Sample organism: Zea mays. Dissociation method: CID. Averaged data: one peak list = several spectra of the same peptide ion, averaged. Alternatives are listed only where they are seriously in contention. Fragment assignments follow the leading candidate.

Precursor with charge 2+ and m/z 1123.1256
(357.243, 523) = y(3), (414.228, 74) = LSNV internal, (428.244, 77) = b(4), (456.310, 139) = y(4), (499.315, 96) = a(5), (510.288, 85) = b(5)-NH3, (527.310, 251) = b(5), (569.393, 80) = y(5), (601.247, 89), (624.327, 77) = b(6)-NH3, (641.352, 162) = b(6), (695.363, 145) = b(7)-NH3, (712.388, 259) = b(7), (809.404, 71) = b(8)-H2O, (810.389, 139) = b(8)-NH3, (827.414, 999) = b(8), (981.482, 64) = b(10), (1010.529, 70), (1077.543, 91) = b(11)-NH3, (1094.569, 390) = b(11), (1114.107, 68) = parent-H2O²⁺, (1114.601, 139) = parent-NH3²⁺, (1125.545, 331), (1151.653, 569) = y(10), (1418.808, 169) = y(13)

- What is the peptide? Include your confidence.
  LLSNVNADPGIPENELLVPLK
Confidence: very strong, 99%

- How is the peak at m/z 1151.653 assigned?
  The peak at m/z 1151.653 is the ion y(10), which here means the last 10 residues (PENELLVPLK), charge 1+.

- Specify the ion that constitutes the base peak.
  The signal at m/z 827.414 corresponds to b(8), namely the first 8 residues (LLSNVNAD), charge 1+.

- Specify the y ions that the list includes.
  y3, y4, y5, y10 and y13.